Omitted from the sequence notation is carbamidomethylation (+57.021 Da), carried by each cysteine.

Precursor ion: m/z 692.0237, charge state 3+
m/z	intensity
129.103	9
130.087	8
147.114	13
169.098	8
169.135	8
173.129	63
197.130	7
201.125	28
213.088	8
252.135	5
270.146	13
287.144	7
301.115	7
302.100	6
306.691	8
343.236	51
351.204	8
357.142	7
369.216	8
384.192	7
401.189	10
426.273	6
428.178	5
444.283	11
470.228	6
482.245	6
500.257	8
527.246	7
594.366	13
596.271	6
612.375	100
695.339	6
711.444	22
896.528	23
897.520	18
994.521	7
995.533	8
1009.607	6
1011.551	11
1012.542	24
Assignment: SLMSVSGAETVN[Deamidated]GEVPATPVK - 50%; else SLMSVSGAETVNGEVPATPVK as its M+1 isotope - 40%
Deamidation and a 13C precursor both add about 1 Da.
Source protein: RELT-like protein 1 (RELL1, Q8IUW5); Residues: 244-264; Species: Homo sapiens
Assigned peaks for the leading candidate:
  129.103 y1-H2O
  130.087 y1-NH3
  147.114 y1
  169.098 internal PA
  169.135 internal VP-CO
  173.129 a2
  197.130 internal VP
  201.125 b2
  252.135 internal PAT-H2O
  270.146 internal PAT
  302.100 internal N[Deamidated]GE
  306.691 y6++
  343.236 y3
  369.216 internal VPAT
  401.189 b4-H2O
  426.273 y4-H2O
  444.283 y4
  500.257 b5-H2O
  594.366 y6-H2O
  612.375 y6
  711.444 y7
  994.521 y10-H2O
  995.533 y10-H2O M+1
  1012.542 y10

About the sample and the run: The analysed material came from Homo sapiens. The enzyme used for digestion was trypsin. For these spectra the fragmentation method was HCD.